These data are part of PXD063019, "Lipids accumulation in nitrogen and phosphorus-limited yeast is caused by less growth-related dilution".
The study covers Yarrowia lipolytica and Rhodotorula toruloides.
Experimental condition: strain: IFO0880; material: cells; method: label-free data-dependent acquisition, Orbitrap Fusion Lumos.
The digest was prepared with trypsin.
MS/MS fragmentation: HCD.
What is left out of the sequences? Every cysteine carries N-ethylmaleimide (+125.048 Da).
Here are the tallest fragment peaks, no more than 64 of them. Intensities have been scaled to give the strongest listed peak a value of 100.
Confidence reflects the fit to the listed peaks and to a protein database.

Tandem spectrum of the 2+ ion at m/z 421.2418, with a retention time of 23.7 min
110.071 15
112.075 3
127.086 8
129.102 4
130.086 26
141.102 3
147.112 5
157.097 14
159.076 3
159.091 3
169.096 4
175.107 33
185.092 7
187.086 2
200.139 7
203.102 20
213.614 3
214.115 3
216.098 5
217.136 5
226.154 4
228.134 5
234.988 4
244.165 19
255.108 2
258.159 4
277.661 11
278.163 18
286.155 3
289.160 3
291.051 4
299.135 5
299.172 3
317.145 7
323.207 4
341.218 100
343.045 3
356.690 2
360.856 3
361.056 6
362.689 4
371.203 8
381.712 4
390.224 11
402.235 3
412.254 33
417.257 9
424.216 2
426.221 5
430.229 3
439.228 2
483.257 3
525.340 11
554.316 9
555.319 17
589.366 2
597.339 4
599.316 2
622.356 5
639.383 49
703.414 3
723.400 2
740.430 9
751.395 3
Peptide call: TTNIAPPK 90% / TTNLAPPK 5%
Modifications: none | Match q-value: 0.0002 | Precursor neutral mass: 840.469 Da | Residues whose order the peaks leave open: none
Ions assigned for the first candidate:
129.102 → y1-H2O
130.086 → y1-NH3
141.102 → int AP-CO
147.112 → y1
169.096 → int AP
175.107 → a2
185.092 → b2-H2O
200.139 → int NI-CO
203.102 → b2
216.098 → int TN
226.154 → y2-H2O
228.134 → int NI
244.165 → y2
299.135 → b3-H2O
299.172 → int NIA
317.145 → b3
323.207 → y3-H2O
341.218 → y3
402.235 → a4
412.254 → y4
430.229 → b4
483.257 → b5-H2O
525.340 → y5
622.356 → y6-NH3
639.383 → y6
723.400 → y7-NH3
740.430 → y7